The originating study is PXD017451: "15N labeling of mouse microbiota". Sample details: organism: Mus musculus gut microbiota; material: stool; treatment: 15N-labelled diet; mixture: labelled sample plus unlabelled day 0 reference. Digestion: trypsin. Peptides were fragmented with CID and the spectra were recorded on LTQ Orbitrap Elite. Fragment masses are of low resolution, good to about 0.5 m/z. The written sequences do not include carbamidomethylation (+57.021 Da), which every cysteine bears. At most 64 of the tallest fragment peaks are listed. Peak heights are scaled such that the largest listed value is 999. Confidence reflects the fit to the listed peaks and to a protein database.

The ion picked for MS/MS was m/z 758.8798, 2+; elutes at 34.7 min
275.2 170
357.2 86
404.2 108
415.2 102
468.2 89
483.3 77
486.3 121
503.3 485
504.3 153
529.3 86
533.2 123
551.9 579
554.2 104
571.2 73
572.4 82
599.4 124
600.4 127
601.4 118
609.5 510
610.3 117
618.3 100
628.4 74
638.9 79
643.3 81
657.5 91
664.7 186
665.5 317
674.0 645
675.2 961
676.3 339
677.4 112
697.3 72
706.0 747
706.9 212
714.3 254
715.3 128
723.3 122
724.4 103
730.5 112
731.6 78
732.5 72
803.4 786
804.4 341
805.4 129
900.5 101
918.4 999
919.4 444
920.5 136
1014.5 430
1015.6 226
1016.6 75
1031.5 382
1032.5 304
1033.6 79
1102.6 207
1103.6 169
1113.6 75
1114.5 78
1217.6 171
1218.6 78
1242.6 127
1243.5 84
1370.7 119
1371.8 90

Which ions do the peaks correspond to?
y3 +GAK = 275.2, y4 +E = 404.2, y5 +V = 503.3, y6 +D = 618.3, y7 +G = 675.2, y8 +K = 803.4, y9 +D = 918.4, y10 +L = 1031.5, y11 +A = 1102.6, y11++ = 551.9, y12 +D = 1217.6, y12++ = 609.5, y13++ +E = 674.0, y14++ +I = 730.5, b4 = 415.2, b6 +AL = 599.4, b7 +D = 714.3, b10 +KGD = 1014.5, b11 +V = 1113.6, b12 +E = 1242.6, b14 +GA = 1370.7, y9-H2O = 900.5, b5-H2O = 468.2, b7-NH3 = 697.3, a6 = 571.2, b5 or y5-NH3 = 486.3, y12-H2O++ or y6-H2O = 600.4, y5 isotope = 504.3, y7 isotope = 676.3, b7 isotope = 715.3, y8 isotope = 804.4, y9 isotope = 919.4, b10 isotope = 1015.6, y10 isotope = 1032.5, y11 isotope = 1103.6, y12 isotope = 1218.6, b12 isotope = 1243.5, b14 isotope = 1371.8

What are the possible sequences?
1) GIEDALDKGDVEGAK (99%)

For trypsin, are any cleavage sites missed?
1 missed, following K8.

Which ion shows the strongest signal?
m/z 918.4 represents y9, namely the last 9 residues (DKGDVEGAK), charge 1+.

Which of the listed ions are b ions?
b4, b6, b7, b10, b11, b12 and b14.